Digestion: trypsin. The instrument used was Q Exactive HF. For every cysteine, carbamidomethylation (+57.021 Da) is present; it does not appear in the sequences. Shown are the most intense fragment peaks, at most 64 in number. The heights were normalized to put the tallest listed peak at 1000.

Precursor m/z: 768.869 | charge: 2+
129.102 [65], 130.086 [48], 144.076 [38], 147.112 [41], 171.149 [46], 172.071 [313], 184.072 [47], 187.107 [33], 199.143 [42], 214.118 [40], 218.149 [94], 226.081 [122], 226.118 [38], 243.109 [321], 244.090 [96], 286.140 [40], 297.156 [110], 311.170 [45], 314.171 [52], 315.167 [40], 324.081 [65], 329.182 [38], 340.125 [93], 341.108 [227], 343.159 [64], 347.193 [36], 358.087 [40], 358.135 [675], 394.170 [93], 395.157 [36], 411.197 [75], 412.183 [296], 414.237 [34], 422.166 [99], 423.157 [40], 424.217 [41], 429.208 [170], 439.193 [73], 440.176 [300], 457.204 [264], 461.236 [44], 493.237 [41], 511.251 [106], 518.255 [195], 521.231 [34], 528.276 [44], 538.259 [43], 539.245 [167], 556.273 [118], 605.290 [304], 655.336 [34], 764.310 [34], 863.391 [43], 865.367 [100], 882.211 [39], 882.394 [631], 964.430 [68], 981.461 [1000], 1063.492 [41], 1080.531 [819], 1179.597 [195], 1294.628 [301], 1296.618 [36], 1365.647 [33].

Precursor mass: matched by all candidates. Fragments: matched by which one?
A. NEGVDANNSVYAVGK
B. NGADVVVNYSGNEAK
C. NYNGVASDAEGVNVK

Option: B; peptide: NGADVVVNYSGNEAK.

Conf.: 99%
Fragment matches: 129.102 = y1-H2O; 130.086 = y1-NH3; 144.076 = a2; 147.112 = y1; 171.149 = int(VV-CO); 172.071 = b2; 199.143 = int(VV); 214.118 = int(VN); 218.149 = y2; 226.081 = b3-NH3; 243.109 = b3; 286.140 = int(ADV); 314.171 = int(DVV); 329.182 = y3-H2O; 340.125 = b4-H2O; 341.108 = b4-NH3; 343.159 = int(GADV); 347.193 = y3; 358.135 = b4; 422.166 = int(NYSG); 429.208 = a5; 439.193 = b5-H2O; 440.176 = b5-NH3; 457.204 = b5; 461.236 = y4; 518.255 = y5; 528.276 = a6; 538.259 = b6-H2O; 539.245 = b6-NH3; 556.273 = b6; 605.290 = y6; 655.336 = b7; 865.367 = y8-NH3; 882.394 = y8; 964.430 = y9-NH3; 981.461 = y9; 1063.492 = y10-NH3; 1080.531 = y10; 1179.597 = y11; 1294.628 = y12; 1365.647 = y13